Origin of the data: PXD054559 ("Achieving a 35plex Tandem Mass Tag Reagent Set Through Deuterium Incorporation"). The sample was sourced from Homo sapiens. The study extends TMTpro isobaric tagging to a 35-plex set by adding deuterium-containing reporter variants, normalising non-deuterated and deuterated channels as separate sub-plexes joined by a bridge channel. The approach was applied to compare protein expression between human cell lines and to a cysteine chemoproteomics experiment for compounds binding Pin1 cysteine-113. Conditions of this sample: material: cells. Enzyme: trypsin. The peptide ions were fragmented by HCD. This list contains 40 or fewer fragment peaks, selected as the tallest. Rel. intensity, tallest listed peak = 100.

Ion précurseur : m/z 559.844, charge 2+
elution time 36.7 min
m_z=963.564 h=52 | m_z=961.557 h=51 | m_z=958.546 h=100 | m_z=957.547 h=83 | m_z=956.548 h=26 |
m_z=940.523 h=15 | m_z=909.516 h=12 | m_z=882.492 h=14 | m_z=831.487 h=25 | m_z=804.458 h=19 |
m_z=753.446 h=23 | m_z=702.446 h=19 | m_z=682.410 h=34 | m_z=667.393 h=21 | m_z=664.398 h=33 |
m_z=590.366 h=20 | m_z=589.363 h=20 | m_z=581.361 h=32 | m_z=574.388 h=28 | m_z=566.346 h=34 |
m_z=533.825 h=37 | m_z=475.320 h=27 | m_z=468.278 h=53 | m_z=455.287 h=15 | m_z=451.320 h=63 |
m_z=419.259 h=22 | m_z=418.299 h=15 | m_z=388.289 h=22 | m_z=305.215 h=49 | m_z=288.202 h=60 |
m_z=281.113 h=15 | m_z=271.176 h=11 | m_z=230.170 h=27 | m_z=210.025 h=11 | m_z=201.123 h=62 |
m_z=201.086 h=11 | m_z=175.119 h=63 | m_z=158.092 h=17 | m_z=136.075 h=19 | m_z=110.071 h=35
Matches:
- (+304.21)-GLVQELR (confidence 60%)
- (+304.21)-LGVEQLR (confidence 25%)
- (+304.21)-NLVAELR (confidence 15%)
The fragments do not clearly separate these candidates.
Precursor neutral mass: 1117.673 Da
Explained peaks, assuming the first:
mz,ion
175.119,y1
288.202,y2
475.320,b2
574.388,b3
702.446,b4
831.487,b5
158.092,y1-NH3
271.176,y2-NH3
305.215,cleaved tag